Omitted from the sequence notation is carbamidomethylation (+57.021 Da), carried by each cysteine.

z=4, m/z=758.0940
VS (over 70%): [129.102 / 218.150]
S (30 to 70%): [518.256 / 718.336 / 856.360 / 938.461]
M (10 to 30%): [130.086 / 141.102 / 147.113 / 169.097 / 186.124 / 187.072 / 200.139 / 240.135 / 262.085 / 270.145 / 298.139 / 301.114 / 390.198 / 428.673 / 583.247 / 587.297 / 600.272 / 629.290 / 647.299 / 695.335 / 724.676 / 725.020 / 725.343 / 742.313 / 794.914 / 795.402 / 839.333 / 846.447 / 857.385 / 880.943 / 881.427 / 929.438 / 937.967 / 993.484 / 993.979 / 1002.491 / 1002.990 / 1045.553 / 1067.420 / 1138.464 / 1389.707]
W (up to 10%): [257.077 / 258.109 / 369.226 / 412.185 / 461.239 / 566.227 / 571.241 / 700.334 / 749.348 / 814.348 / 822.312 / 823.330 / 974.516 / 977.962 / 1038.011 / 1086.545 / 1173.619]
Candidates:
1) ADAGKEGNNPAEN(deam)GDAKTDQAQKAEGAGDAK, probability 0.90
Chemical formula: C120H193N39O53 | Calculated mass: 3028.3606 Da | Backbone bonds with an ion: 13 of 30 | Protein's organism: Homo sapiens | Measured neutral mass: 3028.347 Da | Residues whose order the peaks leave open: A1-D2, G4-G7, P10-K17, T18-D19, Q20-K23, G28-D29
Peak annotations:
- 147.113: y1
- 218.150: y2
- 390.198: y4
- 461.239: y5
- 518.256: y6
- 647.299: y7
- 718.336: y8
- 587.297: y12(2+)
- 695.335: y14(2+)
- 187.072: b2
- 258.109: b3
- 629.290: b7
- 857.385: b9
- 129.102: y1-H2O
- 130.086: y1-NH3
- 200.139: y2-H2O
- 700.334: y8-H2O
- 929.438: y19-H2O(2+)
- 298.139: int(PAE)
- 301.114: int(EGN)
- 412.185: int(NPAE)

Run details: Derived from Homo sapiens. Conditions of this sample: clinical group: histologically normal; time: fetal; material: gut; extract: basic reversed-phase peptide fractionation; method: basic reversed-phase fractionation, LTQ Orbitrap Elite; fraction: 01. Digestion was done with trypsin. For these spectra the fragmentation method was HCD.